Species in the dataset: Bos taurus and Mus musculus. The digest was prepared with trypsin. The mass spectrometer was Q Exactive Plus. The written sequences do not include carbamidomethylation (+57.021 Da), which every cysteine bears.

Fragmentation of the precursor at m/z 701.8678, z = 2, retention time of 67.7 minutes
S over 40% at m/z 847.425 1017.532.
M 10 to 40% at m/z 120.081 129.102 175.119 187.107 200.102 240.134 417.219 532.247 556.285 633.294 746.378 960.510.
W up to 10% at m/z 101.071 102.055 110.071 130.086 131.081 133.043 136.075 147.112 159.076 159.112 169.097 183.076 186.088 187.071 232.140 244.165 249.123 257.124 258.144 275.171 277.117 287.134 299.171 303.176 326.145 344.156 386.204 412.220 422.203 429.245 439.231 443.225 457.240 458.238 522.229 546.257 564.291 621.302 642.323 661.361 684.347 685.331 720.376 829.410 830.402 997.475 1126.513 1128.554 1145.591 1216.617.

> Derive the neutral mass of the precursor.
1401.721 Da, from (m/z − 1.00728) × 2.

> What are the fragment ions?
101.071 Imm-Q; 131.081 int SA-28; 159.076 int SA; 159.112 a2; 169.097 b2-18; 175.119 y1; 186.088 int QG; 187.107 b2; 200.102 int AQ; 240.134 b3-18; 257.124 int AQG; 258.144 b3; 287.134 int SAQ; 299.171 int QGI; 303.176 y2; 344.156 int SAQG; 386.204 b4; 417.219 y3; 443.225 b5; 532.247 y4; 564.291 y10-18^2; 633.294 y5; 746.378 y6; 829.410 y7-18; 830.402 y7-17; 847.425 y7; 960.510 y8; 1017.532 y9; 1128.554 y10-17; 1145.591 y10; 1216.617 y11

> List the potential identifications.
- VSAQGITLTDNQR (0.99)

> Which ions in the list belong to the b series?
b2, b3, b4 and b5.